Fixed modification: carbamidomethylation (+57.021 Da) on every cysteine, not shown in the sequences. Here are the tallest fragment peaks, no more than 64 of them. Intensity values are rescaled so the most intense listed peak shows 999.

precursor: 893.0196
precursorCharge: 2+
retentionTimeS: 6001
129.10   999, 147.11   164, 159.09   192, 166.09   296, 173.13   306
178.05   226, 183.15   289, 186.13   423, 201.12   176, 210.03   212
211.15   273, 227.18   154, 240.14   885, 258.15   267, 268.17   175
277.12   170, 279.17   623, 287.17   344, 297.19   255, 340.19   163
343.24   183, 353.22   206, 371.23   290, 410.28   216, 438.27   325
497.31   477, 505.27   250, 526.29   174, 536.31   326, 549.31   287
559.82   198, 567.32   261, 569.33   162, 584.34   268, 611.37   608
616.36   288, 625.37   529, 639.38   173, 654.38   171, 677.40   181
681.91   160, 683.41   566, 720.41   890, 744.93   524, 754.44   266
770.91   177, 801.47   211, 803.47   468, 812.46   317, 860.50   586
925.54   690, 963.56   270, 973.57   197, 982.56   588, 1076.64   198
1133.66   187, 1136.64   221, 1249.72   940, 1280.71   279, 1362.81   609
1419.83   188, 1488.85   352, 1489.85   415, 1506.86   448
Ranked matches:
1) TGKPLSVELGPGILGSIF (0.99)
Calculated mass: 1784.0084 Da; Error: +9.1 ppm; Matched intensity: 66%; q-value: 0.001
Peak identities: 166.09 -> y1+, 279.17 -> y2+, 536.31 -> y5+, 803.47 -> y8+, 973.57 -> y10+, 287.17 -> b3+, 497.31 -> b5+, 584.34 -> b6+, 683.41 -> b7+, 812.46 -> b8+, 925.54 -> b9+, 982.56 -> b10+, 1136.64 -> b12+, 1249.72 -> b13+, 625.37 -> b13++, 1362.81 -> b14+, 681.91 -> b14++, 1419.83 -> b15+, 1506.86 -> b16+, 567.32 -> b6-NH3+, 559.82 -> b12-H2O++, 616.36 -> b13-H2O++, 1488.85 -> b16-H2O+, 744.93 -> b16-H2O++, 801.47 -> b17-H2O++, 173.13 -> int(LS-CO), 183.15 -> int(PL-CO), 186.13 -> int(GK), 201.12 -> int(LS), 211.15 -> int(PL), 227.18 -> int(IL), 240.14 -> int(LGS-H2O), 258.15 -> int(LGS), 268.17 -> int(LGP), 371.23 -> int(ILGS), 438.27 -> int(PGILG), 526.29 -> int(PLSVE), 639.38 -> int(PLSVEL), 1489.85 -> b16-H2O+ isotope

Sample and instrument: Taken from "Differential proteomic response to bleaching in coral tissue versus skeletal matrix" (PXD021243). Recorded for this sample: organism: Montipora capitata; material: skeletal matrix; treatment: non-bleached. Cleavage enzyme: trypsin. Instrument: Q Exactive (fragmentation by HCD).